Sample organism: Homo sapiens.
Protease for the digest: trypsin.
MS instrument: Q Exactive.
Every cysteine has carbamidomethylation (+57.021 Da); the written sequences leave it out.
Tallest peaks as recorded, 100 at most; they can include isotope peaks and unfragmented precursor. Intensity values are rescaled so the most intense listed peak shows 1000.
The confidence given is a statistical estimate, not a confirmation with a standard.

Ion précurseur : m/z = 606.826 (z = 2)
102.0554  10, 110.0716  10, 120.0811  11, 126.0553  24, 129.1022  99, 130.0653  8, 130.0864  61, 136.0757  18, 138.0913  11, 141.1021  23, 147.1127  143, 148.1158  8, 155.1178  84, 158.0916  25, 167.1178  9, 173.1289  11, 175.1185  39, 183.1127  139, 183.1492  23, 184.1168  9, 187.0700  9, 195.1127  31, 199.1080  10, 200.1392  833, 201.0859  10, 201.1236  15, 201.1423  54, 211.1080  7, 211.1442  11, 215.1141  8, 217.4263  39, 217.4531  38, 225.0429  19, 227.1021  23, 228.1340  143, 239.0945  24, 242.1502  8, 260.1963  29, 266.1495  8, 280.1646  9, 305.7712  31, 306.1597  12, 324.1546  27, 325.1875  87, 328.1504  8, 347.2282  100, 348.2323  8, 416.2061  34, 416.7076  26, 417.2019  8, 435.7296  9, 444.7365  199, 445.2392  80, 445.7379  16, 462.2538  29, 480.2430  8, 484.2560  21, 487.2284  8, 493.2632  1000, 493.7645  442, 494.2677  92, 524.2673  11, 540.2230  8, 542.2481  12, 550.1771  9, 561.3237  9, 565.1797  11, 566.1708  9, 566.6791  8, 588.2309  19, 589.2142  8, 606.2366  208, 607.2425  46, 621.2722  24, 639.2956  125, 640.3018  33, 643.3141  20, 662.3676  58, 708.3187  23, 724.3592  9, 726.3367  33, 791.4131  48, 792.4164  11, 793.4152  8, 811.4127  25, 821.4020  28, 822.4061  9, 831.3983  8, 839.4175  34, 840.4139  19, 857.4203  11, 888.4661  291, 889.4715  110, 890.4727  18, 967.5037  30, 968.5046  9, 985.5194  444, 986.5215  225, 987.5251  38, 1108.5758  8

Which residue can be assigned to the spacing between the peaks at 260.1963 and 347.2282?
Gap of 87.0319 observed, consistent with residue mass 87.0320 for serine (S).

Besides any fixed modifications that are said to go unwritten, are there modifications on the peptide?
No reportable modification.

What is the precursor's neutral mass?
Applying (m/z − 1.00728) × 2 yields 1211.637 Da.

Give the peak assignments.
102.0554	E immonium
129.1022	y1-H2O
130.0864	y1-NH3
147.1127	y1
148.1158	y1 isotope
167.1178	internal PP-CO
173.1289	internal TV-CO
183.1127	internal TV-H2O
183.1492	internal LP-CO
184.1168	internal TV-H2O isotope
195.1127	internal PP
199.1080	internal PE-CO
200.1392	a2
201.1236	internal TV
201.1423	a2 isotope
211.1080	b2-NH3
211.1442	internal LP
227.1021	internal PE
228.1340	b2
260.1963	y2
324.1546	internal PPE
325.1875	b3
328.1504	internal PET
347.2282	y3
348.2323	y3 isotope
435.7296	y8-H2O^2
444.7365	y8^2
445.2392	y8^2 isotope
445.7379	y8^2 2nd isotope
462.2538	y4
484.2560	y9-H2O^2
493.2632	y9^2
493.7645	y9^2 isotope
494.2677	y9^2 2nd isotope
524.2673	internal PPETV
542.2481	internal PETVD
561.3237	y5
639.2956	internal PPETVD
640.3018	internal PPETVD isotope
662.3676	y6
791.4131	y7
792.4164	y7 isotope
793.4152	y7 2nd isotope
888.4661	y8
889.4715	y8 isotope
890.4727	y8 2nd isotope
967.5037	y9-H2O
968.5046	y9-H2O isotope
985.5194	y9
986.5215	y9 isotope
987.5251	y9 2nd isotope

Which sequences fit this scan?
NLPPETVDSLK (near certain, 99%)